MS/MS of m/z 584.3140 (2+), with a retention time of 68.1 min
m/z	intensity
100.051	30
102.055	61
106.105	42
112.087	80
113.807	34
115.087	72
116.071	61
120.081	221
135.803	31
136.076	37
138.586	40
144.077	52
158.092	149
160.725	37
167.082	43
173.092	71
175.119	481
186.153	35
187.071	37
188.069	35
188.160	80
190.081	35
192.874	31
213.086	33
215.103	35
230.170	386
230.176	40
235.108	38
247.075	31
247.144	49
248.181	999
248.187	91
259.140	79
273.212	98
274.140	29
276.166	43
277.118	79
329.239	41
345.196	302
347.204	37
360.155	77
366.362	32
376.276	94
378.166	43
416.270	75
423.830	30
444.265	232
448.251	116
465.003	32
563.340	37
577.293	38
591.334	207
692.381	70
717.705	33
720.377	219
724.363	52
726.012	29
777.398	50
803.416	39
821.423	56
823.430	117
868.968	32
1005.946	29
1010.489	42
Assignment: (+229.16)-DVFETATR
Probability: 0.99
PTMs: a TMT 6/10/11-plex tag on the N-terminus
Calculated monoisotopic mass: 1166.6134 Da
Intensity explained: 58%
Cleavages seen: 7 of 7
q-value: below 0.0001
From protein: Ras-like GTP-binding protein Rho1 (Rho1, P48148)
Residues: 169-176
Neutral mass: 1166.613 Da
Annotated peaks:
100.051	30	none
102.055	61	immonium E
106.105	42	none
112.087	80	immonium R-NH3
113.807	34	none
115.087	72	none
116.071	61	none
120.081	221	immonium F
135.803	31	none
136.076	37	none
138.586	40	none
144.077	52	none
158.092	149	y1-NH3
160.725	37	none
167.082	43	none
173.092	71	internal TA
175.119	481	y1
186.153	35	none
187.071	37	none
188.069	35	none
188.160	80	none
190.081	35	none
192.874	31	none
213.086	33	none
215.103	35	none
230.170	386	tag ion
230.176	40	none
235.108	38	none
247.075	31	none
247.144	49	internal VF
248.181	999	none
248.187	91	none
259.140	79	y2-NH3
273.212	98	none
274.140	29	internal TAT
276.166	43	y2
277.118	79	internal FE
329.239	41	none
345.196	302	b1
347.204	37	y3
360.155	77	internal FET-H2O
366.362	32	none
376.276	94	none
378.166	43	internal FET
416.270	75	a2
423.830	30	none
444.265	232	b2
448.251	116	y4
465.003	32	none
563.340	37	a3
577.293	38	y5
591.334	207	b3
692.381	70	a4
717.705	33	none
720.377	219	b4
724.363	52	y6
726.012	29	none
777.398	50	none
803.416	39	b5-H2O
821.423	56	b5
823.430	117	y7
868.968	32	none
1005.946	29	none
1010.489	42	none

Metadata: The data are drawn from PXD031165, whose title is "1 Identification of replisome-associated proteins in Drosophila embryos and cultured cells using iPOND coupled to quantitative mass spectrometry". The sample originates from Drosophila melanogaster. Recorded for this sample: material: whole embryos; time: 3-5 h after egg laying (post-MZT); extract: iPOND streptavidin pull-down of EdU-labelled nascent chromatin; multiplexed conditions: EdU pulse and thymidine chase replicates. Peptides were generated by digestion with trypsin. Fragmentation method: HCD.